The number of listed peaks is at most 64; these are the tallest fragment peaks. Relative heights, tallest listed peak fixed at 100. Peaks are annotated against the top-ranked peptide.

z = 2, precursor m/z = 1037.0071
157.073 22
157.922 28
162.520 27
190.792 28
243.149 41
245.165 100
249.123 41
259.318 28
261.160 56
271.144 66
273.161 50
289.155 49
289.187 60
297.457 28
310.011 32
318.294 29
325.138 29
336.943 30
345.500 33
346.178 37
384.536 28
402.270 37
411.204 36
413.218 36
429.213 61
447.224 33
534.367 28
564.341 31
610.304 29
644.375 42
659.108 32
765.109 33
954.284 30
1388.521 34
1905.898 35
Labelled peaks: y3 = 289.187; y4 = 402.270; y6 = 644.375; b2 = 289.155; b3 = 346.178; b4 = 447.224; b2-H2O = 271.144; b4-H2O = 429.213; a2 = 261.160
Ranked matches:
#1 (+42.01)-VFGTFTNDTAFWNQIAAK (prob. 40%)
#2 other (prob. 60%)
Precursor neutral mass: 2072.000 Da

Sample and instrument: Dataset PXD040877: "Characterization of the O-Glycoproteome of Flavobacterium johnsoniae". Derived from Flavobacterium johnsoniae UW101. Conditions of this sample: strain: UW101; extract: SDS-PAGE gel bands, trypsin digest. Peptides were generated by digestion with trypsin. Instrument | Orbitrap Fusion Lumos.